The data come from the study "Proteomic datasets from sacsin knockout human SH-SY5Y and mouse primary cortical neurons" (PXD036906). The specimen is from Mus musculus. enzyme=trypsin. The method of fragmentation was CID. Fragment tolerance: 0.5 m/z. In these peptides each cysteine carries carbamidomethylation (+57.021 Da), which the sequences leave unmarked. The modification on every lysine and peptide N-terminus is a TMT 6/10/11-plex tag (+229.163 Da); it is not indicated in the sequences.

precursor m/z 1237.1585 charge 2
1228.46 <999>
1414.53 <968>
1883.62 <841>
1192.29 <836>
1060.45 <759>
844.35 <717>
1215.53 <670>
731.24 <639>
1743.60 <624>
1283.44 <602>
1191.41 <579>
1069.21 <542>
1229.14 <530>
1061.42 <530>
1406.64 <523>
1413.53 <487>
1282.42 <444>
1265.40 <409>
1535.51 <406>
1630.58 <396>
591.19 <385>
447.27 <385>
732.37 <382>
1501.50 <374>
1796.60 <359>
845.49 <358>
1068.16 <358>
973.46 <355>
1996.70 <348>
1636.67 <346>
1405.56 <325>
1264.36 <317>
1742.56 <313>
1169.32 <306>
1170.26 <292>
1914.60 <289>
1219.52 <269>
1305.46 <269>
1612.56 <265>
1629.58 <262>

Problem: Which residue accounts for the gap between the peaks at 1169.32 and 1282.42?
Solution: Observed 113.10, residue mass 113.08, matched to leucine or isoleucine (L/I).

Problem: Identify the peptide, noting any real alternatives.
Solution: {"FTLSCTETLMSELGNIAK": "confident"}

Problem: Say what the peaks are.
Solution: 447.27 y2; 591.19 b3; 731.24 y5; 732.37 y5 M+1; 844.35 y6; 845.49 y6 M+1; 973.46 y7; 1060.45 y8; 1061.42 y8 M+1; 1169.32 b8; 1191.41 y9; 1228.46 precursor-H2O++; 1282.42 b9; 1405.56 y11; 1413.53 b10; 1612.56 b12-NH3; 1629.58 b12; 1742.56 b13